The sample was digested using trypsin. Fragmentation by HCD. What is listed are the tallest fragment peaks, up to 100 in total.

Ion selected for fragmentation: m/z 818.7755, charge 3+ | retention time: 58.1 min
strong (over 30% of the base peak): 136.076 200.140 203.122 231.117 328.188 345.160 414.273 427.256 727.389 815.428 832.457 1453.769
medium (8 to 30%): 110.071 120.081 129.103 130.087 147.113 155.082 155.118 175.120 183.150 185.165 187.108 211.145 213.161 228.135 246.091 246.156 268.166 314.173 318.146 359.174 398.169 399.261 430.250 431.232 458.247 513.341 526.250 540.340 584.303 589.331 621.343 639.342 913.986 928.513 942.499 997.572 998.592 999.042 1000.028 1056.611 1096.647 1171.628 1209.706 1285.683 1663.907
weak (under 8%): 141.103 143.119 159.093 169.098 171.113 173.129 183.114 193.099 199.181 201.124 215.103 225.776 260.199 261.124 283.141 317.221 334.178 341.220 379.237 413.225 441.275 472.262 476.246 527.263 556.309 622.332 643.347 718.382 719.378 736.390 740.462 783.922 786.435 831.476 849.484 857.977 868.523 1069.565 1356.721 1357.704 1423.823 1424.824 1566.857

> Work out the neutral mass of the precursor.
Neutral mass: 2453.305 Da; formula: (m/z − 1.00728) × 3.

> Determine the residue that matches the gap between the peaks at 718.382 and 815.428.
For a gap of 97.046, the match is proline (P), with residue mass 97.053.

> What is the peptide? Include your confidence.
VMNILGYPLPANDKIPEITEAR
Probability correct: 0.99

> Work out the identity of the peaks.
- 136.076: immonium Y
- 141.103: PA-CO internal
- 143.119: LG-CO internal
- 169.098: PA internal
- 171.113: LG internal
- 175.120: y1
- 183.150: PL-CO internal
- 200.140: NI-CO internal
- 203.122: a2
- 211.145: PL internal
- 228.135: NI internal
- 231.117: b2
- 246.091: MN internal
- 246.156: y2
- 261.124: YP internal
- 283.141: PAN internal
- 318.146: GYP internal
- 334.178: LGY internal
- 341.220: NIL internal
- 345.160: b3
- 359.174: MNI internal
- 379.237: PLPA internal
- 398.169: PAND internal
- 430.250: a4
- 431.232: LGYP internal
- 458.247: b4
- 472.262: MNIL internal
- 476.246: y4
- 589.331: y5
- 643.347: y11(2+)
- 718.382: y6
- 727.389: y13(2+)
- 783.922: y14(2+)
- 815.428: y7
- 832.457: y15(2+)
- 913.986: y16(2+)
- 928.513: y8
- 942.499: y17(2+)
- 999.042: y18(2+)
- 1056.611: y9
- 1171.628: y10
- 1285.683: y11
- 1356.721: y12
- 1453.769: y13
- 1566.857: y14
- 1663.907: y15